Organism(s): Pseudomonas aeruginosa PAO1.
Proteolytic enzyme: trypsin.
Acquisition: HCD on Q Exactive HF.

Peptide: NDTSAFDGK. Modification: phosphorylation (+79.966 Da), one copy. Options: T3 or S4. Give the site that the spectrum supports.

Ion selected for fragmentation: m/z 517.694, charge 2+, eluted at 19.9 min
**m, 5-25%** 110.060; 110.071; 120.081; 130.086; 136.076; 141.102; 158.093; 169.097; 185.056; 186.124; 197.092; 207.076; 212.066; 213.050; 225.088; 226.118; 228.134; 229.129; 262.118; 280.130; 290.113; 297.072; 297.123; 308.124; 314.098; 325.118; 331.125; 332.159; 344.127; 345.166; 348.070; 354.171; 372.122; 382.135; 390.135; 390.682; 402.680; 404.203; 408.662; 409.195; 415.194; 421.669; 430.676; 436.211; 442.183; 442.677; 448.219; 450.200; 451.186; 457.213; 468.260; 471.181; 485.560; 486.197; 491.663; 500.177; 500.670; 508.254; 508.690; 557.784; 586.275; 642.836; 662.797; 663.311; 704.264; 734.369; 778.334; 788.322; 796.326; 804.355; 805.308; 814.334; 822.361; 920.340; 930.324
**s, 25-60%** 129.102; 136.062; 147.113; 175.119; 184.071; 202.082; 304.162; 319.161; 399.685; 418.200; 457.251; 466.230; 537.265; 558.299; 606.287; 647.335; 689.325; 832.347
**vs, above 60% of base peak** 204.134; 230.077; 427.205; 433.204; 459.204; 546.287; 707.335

Evidence: b3 at 331.125 and y6 at 704.264. Fits S4. Does not fit T3. The answer is S4, corresponding to NDTS(ph)AFDGK.

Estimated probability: 99%
Assigned peaks: immonium F 120.08, y1-18 129.10, y1-17 130.09, y1 147.11, y2-18 186.12, a2 202.08, y2 204.13, b2-18 212.07, b2-17 213.05, b2 230.08, b3-17 314.10, y3 319.16, b3 331.13, y7-98(2+) 354.17, y4-18 448.22, y4 466.23, b5-98 471.18, parent-18(2+) 508.69, y5 537.27, y6-98 606.29, y6 704.26, y7-98 707.34, y7 805.31, y8-98 822.36, y8 920.34